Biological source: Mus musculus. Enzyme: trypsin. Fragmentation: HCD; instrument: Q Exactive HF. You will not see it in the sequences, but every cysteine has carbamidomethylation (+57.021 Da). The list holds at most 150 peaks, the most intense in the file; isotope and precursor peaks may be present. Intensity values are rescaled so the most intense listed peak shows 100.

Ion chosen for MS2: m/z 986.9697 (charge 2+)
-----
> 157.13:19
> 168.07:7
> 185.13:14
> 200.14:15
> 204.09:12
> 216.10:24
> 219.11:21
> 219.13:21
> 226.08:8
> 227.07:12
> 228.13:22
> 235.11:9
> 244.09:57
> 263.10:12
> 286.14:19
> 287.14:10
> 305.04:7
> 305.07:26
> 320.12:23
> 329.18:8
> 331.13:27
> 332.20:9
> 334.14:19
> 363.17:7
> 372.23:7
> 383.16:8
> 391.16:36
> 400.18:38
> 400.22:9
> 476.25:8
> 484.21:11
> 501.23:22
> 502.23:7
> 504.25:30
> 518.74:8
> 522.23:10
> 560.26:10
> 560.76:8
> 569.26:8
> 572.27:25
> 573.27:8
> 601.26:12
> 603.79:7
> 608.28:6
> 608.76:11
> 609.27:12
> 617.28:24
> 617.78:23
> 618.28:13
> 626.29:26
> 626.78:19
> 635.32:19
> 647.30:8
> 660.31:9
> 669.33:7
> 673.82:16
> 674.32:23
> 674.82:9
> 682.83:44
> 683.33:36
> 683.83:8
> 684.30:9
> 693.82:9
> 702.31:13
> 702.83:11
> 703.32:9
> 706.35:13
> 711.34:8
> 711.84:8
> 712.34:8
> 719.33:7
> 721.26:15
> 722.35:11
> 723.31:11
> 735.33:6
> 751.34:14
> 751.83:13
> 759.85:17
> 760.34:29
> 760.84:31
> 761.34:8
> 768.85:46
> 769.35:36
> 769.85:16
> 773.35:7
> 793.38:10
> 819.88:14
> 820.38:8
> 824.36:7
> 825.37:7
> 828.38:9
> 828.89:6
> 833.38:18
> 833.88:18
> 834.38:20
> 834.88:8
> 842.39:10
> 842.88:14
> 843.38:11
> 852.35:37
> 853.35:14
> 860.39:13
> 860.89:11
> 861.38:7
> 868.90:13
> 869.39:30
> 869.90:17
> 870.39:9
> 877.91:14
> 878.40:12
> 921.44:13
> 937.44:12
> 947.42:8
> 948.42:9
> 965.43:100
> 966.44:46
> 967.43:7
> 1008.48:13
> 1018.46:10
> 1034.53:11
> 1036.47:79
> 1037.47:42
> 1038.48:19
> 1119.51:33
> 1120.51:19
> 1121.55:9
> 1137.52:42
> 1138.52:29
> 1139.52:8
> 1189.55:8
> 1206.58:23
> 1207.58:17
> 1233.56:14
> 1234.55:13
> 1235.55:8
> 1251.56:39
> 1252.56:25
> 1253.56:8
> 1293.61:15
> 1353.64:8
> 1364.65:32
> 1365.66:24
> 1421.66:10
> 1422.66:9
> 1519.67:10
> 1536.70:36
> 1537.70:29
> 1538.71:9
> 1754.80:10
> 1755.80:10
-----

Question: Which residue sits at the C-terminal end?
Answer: It is serine (S).

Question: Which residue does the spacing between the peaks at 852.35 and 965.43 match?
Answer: Subtraction gives 113.08, which matches the residue mass of leucine or isoleucine (L/I) (113.08).

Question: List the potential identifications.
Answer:
1) DQSPASHEIATNLGDFAIS (firm, 99%)

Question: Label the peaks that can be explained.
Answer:
157.13	int. IA-CO
185.13	int. IA
200.14	int. NL-CO
216.10	a2
219.11	int. FA
219.13	y2
226.08	b2-H2O
227.07	b2-NH3
228.13	int. NL
235.11	int. DF-CO
244.09	b2
263.10	int. DF
286.14	int. LGD
287.14	int. ATN
320.12	int. GDF
329.18	int. TNL
331.13	b3
332.20	int. FAI
334.14	int. DFA
391.16	int. GDFA
400.18	int. NLGD
400.22	int. IATN
518.74	b10++
522.23	int. PASHE
560.26	b11-H2O++
560.76	b11-H2O++ isotope
569.26	b11++
617.28	b12-H2O++
617.78	b12-H2O++ isotope
618.28	b12-H2O++ 2nd isotope
626.29	b12++
626.78	b12++ isotope
635.32	int. PASHEI
673.82	b13-H2O++
674.32	b13-NH3++
674.82	b13-NH3++ isotope
682.83	b13++
683.33	b13++ isotope
683.83	b13++ 2nd isotope
702.83	b14-NH3++
703.32	b14-NH3++ isotope
711.34	b14++
711.84	b14++ isotope
712.34	b14++ 2nd isotope
723.31	b7
759.85	b15-H2O++
760.34	b15-NH3++
760.84	b15-NH3++ isotope
761.34	b15-NH3++ 2nd isotope
768.85	b15++
769.35	b15++ isotope
769.85	b15++ 2nd isotope
824.36	a8
833.38	b16-H2O++
833.88	b16-H2O++ isotope
834.38	b16-H2O++ 2nd isotope
842.39	b16++
842.88	b16++ isotope
843.38	b16++ 2nd isotope
852.35	b8
853.35	b8 isotope
868.90	b17-H2O++
869.39	b17-NH3++
869.90	b17-NH3++ isotope
877.91	b17++
878.40	b17++ isotope
937.44	a9
947.42	b9-H2O
965.43	b9
966.44	b9 isotope
967.43	b9 2nd isotope
1008.48	a10
1018.46	b10-H2O
1036.47	b10
1037.47	b10 isotope
1038.48	b10 2nd isotope
1119.51	b11-H2O
1120.51	b11-H2O isotope
1137.52	b11
1138.52	b11 isotope
1139.52	b11 2nd isotope
1233.56	b12-H2O
1234.55	b12-H2O isotope
1235.55	b12-H2O 2nd isotope
1251.56	b12
1252.56	b12 isotope
1253.56	b12 2nd isotope
1364.65	b13
1365.66	b13 isotope
1421.66	b14
1422.66	b14 isotope
1519.67	b15-NH3
1536.70	b15
1537.70	b15 isotope
1538.71	b15 2nd isotope
1754.80	b17
1755.80	b17 isotope

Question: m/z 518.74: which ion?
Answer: The peak at m/z 518.74 is the ion b10++, which here means the first 10 residues (DQSPASHEIA), charge 2+.